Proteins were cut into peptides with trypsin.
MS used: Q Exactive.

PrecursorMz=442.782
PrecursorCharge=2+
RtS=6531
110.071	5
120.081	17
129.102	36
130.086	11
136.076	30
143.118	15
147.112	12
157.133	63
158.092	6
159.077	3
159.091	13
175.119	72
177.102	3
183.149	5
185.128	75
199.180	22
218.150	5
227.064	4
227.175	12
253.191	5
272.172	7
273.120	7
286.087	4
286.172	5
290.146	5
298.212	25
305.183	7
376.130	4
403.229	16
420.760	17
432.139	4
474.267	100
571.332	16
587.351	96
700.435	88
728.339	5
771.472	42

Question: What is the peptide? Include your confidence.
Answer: LALLAIDR
Match probability: 99%
Alternatives: n/a

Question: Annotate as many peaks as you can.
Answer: 157.133 [a2+]; 158.092 [y1-NH3+]; 175.119 [y1+]; 185.128 [b2+]; 199.180 [LL-CO internal]; 227.175 [LL internal]; 273.120 [y2-NH3+]; 290.146 [y2+]; 298.212 [b3+]; 403.229 [y3+]; 474.267 [y4+]; 587.351 [y5+]; 700.435 [y6+]; 771.472 [y7+]

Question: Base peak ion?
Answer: m/z 474.267 = y4+; the last 4 residues (AIDR), charge 1+.